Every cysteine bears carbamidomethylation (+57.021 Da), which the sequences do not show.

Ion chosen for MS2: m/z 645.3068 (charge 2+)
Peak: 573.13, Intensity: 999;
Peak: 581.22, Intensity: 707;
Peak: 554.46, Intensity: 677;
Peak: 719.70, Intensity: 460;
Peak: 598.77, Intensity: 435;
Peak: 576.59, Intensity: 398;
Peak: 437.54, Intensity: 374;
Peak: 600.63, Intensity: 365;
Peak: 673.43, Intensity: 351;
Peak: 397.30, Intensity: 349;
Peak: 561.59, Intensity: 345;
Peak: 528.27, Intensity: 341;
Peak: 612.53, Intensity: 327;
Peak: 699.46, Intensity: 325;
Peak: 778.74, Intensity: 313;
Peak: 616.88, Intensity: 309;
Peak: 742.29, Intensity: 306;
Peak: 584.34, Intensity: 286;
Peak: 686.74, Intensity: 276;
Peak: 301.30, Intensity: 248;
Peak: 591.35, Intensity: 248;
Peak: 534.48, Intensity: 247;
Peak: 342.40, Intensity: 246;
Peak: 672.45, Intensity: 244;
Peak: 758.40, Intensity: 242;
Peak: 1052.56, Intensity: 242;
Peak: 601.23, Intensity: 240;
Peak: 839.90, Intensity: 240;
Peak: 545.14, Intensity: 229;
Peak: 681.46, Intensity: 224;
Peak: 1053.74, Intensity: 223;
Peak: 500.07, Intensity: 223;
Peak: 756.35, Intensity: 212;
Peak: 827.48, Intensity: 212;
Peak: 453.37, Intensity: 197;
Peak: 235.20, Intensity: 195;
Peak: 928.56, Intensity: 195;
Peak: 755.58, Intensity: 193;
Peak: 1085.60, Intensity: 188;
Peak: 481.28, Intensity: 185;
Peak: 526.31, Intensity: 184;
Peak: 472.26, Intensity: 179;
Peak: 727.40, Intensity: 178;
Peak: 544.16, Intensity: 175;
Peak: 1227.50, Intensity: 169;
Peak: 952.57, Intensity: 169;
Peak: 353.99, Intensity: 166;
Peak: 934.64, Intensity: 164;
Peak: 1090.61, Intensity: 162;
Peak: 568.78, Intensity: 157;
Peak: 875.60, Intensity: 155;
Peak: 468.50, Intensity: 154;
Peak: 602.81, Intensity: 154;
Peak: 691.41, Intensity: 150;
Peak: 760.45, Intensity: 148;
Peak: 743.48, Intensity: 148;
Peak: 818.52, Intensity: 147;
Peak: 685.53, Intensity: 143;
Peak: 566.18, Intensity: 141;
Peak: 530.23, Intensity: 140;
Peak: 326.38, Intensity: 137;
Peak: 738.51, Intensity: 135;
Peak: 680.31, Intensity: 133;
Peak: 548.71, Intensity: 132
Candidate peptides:
1) GAAGSAGGAVGTGGVGSG (likely, 65%)
Precursor neutral mass: 1288.599 Da
Annotation:
Peak: 573.13, Intensity: 999 ?;
Peak: 581.22, Intensity: 707 ?;
Peak: 554.46, Intensity: 677 ?;
Peak: 719.70, Intensity: 460 ?;
Peak: 598.77, Intensity: 435 ?;
Peak: 576.59, Intensity: 398 ?;
Peak: 437.54, Intensity: 374 ?;
Peak: 600.63, Intensity: 365 b9+;
Peak: 673.43, Intensity: 351 ?;
Peak: 397.30, Intensity: 349 b6-H2O+;
Peak: 561.59, Intensity: 345 ?;
Peak: 528.27, Intensity: 341 ?;
Peak: 612.53, Intensity: 327 ?;
Peak: 699.46, Intensity: 325 b10+;
Peak: 778.74, Intensity: 313 ?;
Peak: 616.88, Intensity: 309 ?;
Peak: 742.29, Intensity: 306 ?;
Peak: 584.34, Intensity: 286 ?;
Peak: 686.74, Intensity: 276 ?;
Peak: 301.30, Intensity: 248 y4-H2O+;
Peak: 591.35, Intensity: 248 y8+;
Peak: 534.48, Intensity: 247 y7+;
Peak: 342.40, Intensity: 246 ?;
Peak: 672.45, Intensity: 244 y9-H2O+;
Peak: 758.40, Intensity: 242 ?;
Peak: 1052.56, Intensity: 242 b15-H2O+;
Peak: 601.23, Intensity: 240 ?;
Peak: 839.90, Intensity: 240 ?;
Peak: 545.14, Intensity: 229 ?;
Peak: 681.46, Intensity: 224 b10-H2O+;
Peak: 1053.74, Intensity: 223 ?;
Peak: 500.07, Intensity: 223 ?;
Peak: 756.35, Intensity: 212 b11+;
Peak: 827.48, Intensity: 212 ?;
Peak: 453.37, Intensity: 197 ?;
Peak: 235.20, Intensity: 195 ?;
Peak: 928.56, Intensity: 195 y13-H2O+;
Peak: 755.58, Intensity: 193 ?;
Peak: 1085.60, Intensity: 188 ?;
Peak: 481.28, Intensity: 185 ?;
Peak: 526.31, Intensity: 184 ?;
Peak: 472.26, Intensity: 179 b7+;
Peak: 727.40, Intensity: 178 ?;
Peak: 544.16, Intensity: 175 ?;
Peak: 1227.50, Intensity: 169 ?;
Peak: 952.57, Intensity: 169 ?;
Peak: 353.99, Intensity: 166 ?;
Peak: 934.64, Intensity: 164 ?;
Peak: 1090.61, Intensity: 162 y15+;
Peak: 568.78, Intensity: 157 ?;
Peak: 875.60, Intensity: 155 y12+;
Peak: 468.50, Intensity: 154 ?;
Peak: 602.81, Intensity: 154 ?;
Peak: 691.41, Intensity: 150 ?;
Peak: 760.45, Intensity: 148 ?;
Peak: 743.48, Intensity: 148 ?;
Peak: 818.52, Intensity: 147 y11+;
Peak: 685.53, Intensity: 143 ?;
Peak: 566.18, Intensity: 141 ?;
Peak: 530.23, Intensity: 140 ?;
Peak: 326.38, Intensity: 137 b5-H2O+;
Peak: 738.51, Intensity: 135 b11-H2O+;
Peak: 680.31, Intensity: 133 ?;
Peak: 548.71, Intensity: 132 ?

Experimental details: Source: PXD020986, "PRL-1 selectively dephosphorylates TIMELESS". Organism of origin: Drosophila melanogaster. The proteins had been digested by trypsin. Recorded with CID fragmentation (instrument: LTQ Orbitrap Elite). Low-resolution MS/MS; allow 0.5 m/z on fragment masses.